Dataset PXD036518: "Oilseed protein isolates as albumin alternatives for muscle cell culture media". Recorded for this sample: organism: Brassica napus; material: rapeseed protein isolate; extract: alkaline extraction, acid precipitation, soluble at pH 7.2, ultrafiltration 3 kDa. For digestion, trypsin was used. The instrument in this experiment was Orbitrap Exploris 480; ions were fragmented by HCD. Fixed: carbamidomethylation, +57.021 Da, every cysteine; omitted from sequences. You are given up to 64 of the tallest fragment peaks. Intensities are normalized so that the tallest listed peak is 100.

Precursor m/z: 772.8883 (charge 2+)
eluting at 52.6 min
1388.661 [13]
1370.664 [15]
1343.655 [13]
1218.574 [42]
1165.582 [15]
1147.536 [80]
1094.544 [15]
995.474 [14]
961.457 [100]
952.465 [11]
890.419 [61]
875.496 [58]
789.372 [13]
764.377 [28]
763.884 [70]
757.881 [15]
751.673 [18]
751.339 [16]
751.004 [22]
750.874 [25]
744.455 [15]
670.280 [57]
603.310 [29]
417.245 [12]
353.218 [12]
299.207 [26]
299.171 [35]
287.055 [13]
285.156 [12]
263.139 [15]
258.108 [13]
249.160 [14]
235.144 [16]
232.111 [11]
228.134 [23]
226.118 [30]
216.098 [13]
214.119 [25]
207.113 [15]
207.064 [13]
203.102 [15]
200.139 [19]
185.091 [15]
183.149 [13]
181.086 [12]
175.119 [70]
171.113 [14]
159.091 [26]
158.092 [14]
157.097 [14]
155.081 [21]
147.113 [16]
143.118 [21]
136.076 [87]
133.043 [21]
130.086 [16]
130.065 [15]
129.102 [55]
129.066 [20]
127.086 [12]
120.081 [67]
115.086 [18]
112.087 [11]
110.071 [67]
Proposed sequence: VGGLAWATADADLER (0.99)
Elemental formula: C67H105N19O23 | Theoretical neutral mass: 1543.7631 Da | Error: -0.7 ppm | Share of listed intensity explained: 43% | Cleavages seen: 10 of 14 | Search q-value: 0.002 | Residues whose order the peaks leave open: V1-G2, A9-D10, A11-D12, L13-E14
Ions assigned: 175.119 -> y1; 417.245 -> y3; 603.310 -> y5; 789.372 -> y7; 890.419 -> y8; 961.457 -> y9; 1147.536 -> y10; 1218.574 -> y11; 157.097 -> b2; 214.119 -> b3; 1370.664 -> b14; 158.092 -> y1-NH3; 129.102 -> a2; 763.884 -> parent-H2O++; 764.377 -> parent-NH3++; 228.134 -> internal-GGL; 258.108 -> internal-ADA; 299.171 -> internal-GGLA; 112.087 -> R-NH3 immonium; 159.091 -> W immonium